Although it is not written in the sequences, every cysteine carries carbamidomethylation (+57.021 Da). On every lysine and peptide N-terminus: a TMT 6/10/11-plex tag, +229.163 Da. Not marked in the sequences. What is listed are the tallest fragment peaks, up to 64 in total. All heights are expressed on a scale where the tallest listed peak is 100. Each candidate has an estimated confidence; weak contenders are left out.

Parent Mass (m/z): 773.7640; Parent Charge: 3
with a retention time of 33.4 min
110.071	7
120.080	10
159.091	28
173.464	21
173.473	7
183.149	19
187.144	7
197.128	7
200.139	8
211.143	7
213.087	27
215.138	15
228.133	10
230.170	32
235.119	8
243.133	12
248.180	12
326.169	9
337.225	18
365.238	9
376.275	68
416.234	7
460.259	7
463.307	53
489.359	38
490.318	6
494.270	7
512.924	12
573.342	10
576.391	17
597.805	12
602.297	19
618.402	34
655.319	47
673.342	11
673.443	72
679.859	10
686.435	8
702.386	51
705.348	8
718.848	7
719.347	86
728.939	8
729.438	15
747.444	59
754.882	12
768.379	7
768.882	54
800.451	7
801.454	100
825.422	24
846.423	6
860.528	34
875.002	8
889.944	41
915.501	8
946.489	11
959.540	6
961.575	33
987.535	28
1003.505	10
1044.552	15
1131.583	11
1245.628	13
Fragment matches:
376.275: y1 +K
489.359: y2 +L
618.402: y3 +E
747.444: y4 +E
860.528: y5 +L
961.575: y6 +T
460.259: b2 +TE
573.342: b3 +I
702.386: b4 +E
801.454: b5 +V
987.535: b6 +W
1044.552: b7 +G
1131.583: b8 +S
1245.628: b9 +N
729.438: y4-H2O
800.451: y12-H2O++
959.540: a6
187.144: internal LT-CO
197.128: internal LT-H2O
200.139: internal NL-CO
215.138: internal LT
228.133: internal NL
243.133: internal EI
159.091: Imm-W
230.170: whole tag
Matches:
1. TEIEVWGSNLTLEELK (99%)
Modified residues: only the fixed ones
Molecular formula: C99[13C]8H173N21[15N]2O33
Monoisotopic mass: 2318.2775 Da
Error: -3.2 ppm
Intensity explained: 47%
Backbone bonds with an ion: 14 of 15
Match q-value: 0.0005
From protein: Beta-mannosidase B (CTHT_0073870, G0SHY9)
Species: Chaetomium thermophilum
Stretches of unproven order: T1-E2

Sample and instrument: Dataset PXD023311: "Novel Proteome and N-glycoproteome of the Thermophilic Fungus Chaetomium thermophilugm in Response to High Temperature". Sampled organism(s): Thermochaetoides thermophila. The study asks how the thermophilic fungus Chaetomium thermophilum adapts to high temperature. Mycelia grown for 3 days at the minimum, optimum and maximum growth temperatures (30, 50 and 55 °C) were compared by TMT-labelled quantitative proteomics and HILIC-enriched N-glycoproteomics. Recorded for this sample: strain: CGMCC 3.17990; material: mycelium; medium: CCM medium; time: 3 days growth; temperature: 30, 50 and 55 °C mixed in one TMT set; fraction: 16. The protease used was trypsin. Fragment spectra were generated by HCD and measured on Q Exactive Plus.